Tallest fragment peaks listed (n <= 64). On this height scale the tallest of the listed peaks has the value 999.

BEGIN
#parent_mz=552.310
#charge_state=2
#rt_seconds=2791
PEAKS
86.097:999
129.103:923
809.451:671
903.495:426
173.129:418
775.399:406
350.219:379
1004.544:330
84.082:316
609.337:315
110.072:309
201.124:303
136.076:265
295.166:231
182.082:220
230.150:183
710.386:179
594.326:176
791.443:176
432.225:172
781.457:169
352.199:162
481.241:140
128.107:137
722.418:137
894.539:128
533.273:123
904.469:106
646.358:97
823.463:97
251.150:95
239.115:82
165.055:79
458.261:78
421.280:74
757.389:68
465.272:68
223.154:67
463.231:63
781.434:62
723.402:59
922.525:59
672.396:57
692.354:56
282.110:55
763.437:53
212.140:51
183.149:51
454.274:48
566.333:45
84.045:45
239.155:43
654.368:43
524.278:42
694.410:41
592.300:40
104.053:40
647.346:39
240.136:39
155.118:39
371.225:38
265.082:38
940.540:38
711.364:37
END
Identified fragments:
86.097	imm L/I
809.451	b7
903.495	y7
173.129	a2
775.399	y6
1004.544	y8
84.082	imm K-NH3
110.072	imm H
201.124	b2
136.076	imm Y
295.166	y2
182.082	y1
230.150	int. TK
791.443	b7-H2O
432.225	y3
781.457	a7
352.199	int. LTH
481.241	int. ELTH
533.273	y4
646.358	y5
251.150	int. HI
239.115	int. TH
458.261	b4
757.389	y6-H2O
223.154	int. HI-CO
672.396	b6
212.140	int. TK-H2O
84.045	imm E-H2O
Best hit: VTKELTHIY [0.99]
Modified residues: none; Theoretical neutral mass: 1102.6023 Da; Intensity explained: 63%; Bond coverage: 8 of 8; Protein: Oxysterol-binding protein 1 (OSBP, P22059); Protein positions: 779-787; Protein's organism: Homo sapiens; Neutral mass: 1102.605 Da; Order not fixed by the main ion series: none

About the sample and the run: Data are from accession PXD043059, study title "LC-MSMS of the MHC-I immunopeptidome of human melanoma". This one is from Homo sapiens. Sample conditions: extract: MHC class I immunoprecipitated peptides. Digestion protocol: none (no protease). Which instrument? orbitrap.